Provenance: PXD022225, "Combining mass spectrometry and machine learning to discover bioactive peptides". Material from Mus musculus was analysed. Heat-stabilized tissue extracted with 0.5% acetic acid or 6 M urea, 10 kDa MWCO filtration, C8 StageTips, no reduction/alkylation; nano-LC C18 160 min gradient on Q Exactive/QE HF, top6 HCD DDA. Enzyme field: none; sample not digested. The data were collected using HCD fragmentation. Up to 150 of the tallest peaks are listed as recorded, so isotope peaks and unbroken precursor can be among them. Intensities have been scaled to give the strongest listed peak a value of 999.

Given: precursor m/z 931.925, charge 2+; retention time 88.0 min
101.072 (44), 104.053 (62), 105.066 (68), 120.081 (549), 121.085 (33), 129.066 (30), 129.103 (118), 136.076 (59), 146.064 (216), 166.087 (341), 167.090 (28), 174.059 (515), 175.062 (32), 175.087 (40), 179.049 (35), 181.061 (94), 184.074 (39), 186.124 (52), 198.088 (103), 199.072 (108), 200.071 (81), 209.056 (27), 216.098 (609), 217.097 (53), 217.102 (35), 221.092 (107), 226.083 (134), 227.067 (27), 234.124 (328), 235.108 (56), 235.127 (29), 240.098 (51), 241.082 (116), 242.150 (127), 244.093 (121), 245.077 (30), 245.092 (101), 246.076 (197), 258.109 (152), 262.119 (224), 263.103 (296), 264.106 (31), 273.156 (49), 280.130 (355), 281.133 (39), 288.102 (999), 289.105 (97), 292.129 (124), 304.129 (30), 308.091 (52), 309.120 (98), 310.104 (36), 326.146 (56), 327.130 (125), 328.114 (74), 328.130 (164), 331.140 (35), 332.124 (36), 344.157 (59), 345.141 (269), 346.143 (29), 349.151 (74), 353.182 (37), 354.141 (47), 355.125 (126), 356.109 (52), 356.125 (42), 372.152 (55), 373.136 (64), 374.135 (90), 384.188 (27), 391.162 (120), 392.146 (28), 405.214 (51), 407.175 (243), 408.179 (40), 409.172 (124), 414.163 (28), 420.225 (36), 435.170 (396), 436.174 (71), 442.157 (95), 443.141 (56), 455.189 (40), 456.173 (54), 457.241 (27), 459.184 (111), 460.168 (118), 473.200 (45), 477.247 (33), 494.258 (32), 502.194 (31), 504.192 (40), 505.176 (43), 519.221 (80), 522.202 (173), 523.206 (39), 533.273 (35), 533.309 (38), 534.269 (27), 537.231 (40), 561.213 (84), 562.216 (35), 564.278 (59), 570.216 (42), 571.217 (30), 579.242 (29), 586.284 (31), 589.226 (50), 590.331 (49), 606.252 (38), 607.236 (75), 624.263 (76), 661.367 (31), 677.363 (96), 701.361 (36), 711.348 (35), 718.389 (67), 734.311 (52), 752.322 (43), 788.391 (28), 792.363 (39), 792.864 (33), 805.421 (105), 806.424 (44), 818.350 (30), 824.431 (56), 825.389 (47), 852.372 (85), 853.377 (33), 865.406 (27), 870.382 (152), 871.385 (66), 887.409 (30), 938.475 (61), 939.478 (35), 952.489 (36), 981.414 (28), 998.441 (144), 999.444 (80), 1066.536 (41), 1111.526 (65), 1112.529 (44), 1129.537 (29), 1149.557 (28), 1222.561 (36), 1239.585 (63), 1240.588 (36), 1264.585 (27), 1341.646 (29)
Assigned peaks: 101.072 imm(Q) | 104.053 imm(M) | 120.081 imm(F) | 121.085 imm(F) M+1 | 136.076 imm(Y) | 146.064 a1 | 166.087 y1 | 167.090 y1 M+1 | 174.059 b1 | 175.062 b1 M+1 | 186.124 internal GK | 198.088 internal QS-H2O | 216.098 internal QS | 217.097 internal FS-H2O | 217.102 internal QS M+1 | 226.083 internal EN-H2O | 235.108 internal FS | 240.098 internal QE-H2O | 242.150 internal QL | 244.093 internal EN | 258.109 internal QE | 262.119 y2-H2O | 263.103 y2-NH3 | 264.106 y2-NH3 M+1 | 273.156 internal SGK | 280.130 y2 | 281.133 y2 M+1 | 288.102 b2 | 289.105 b2 M+1 | 292.129 internal YQ | 326.146 internal QSQ-H2O | 327.130 internal SQE-H2O | 331.140 internal NFS-H2O | 344.157 internal QSQ | 345.141 internal SQE | 346.143 internal SQE M+1 | 349.151 internal NFS | 354.141 internal QEN-H2O | 372.152 internal QEN | 391.162 y3-H2O | 392.146 y3-NH3 | 405.214 internal YQL | 407.175 a3 | 408.179 a3 M+1 | 409.172 y3 | 420.225 internal KYQ | 435.170 b3 | 436.174 b3 M+1 | 457.241 internal QLQS | 459.184 internal SQEN | 473.200 internal QSQE | 477.247 internal GKYQ | 504.192 b4-H2O | 505.176 b4-NH3 | 519.221 y4-H2O | 522.202 b4 | 523.206 b4 M+1 | 533.273 internal YQLQ | 533.309 internal KYQL | 537.231 y4 | 561.213 b5-H2O | 562.216 b5-H2O M+1 | 606.252 y5-H2O | 607.236 y5-NH3 | 624.263 y5 | 734.311 y6-H2O | 752.322 y6 | 792.363 b13²⁺ | 792.864 b13²⁺ M+1 | 852.372 b7-H2O | 853.377 b7-H2O M+1 | 865.406 y7 | 870.382 b7 | 871.385 b7 M+1 | 981.414 b8-NH3 | 998.441 b8 | 999.444 b8 M+1 | 1111.526 b9 | 1112.529 b9 M+1 | 1222.561 b10-NH3 | 1239.585 b10 | 1240.588 b10 M+1 | 1341.646 y11
Shortlist:
#1 (ac)-MNFSGKYQLQSQENF (prob. 0.99)
Modifications: acetylation on the N-terminus
Elemental formula: C82H119N21O27S
Protein match: Fatty acid-binding protein, liver (Fabp1, P12710)
Protein's organism: Mus musculus